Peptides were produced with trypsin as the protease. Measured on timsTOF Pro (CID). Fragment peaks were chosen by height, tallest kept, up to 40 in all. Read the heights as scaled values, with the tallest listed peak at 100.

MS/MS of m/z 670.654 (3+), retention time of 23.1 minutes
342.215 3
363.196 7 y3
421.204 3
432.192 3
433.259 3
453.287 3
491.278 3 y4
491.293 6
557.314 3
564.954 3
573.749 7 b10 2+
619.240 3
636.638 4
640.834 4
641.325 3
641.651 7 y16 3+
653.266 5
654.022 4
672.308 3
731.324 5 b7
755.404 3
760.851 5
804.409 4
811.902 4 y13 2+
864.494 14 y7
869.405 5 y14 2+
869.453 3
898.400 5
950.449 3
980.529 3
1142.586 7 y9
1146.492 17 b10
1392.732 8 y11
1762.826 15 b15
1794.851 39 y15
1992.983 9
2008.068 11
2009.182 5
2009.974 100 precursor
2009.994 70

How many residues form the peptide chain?
The peptide is 17 residues long.

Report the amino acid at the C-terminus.
That is lysine (K).

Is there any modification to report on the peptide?
Yes. To report: deamidation on N5.

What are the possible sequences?
1. SKGDN[Deamidated]DLHYDPYIKDTK	0.95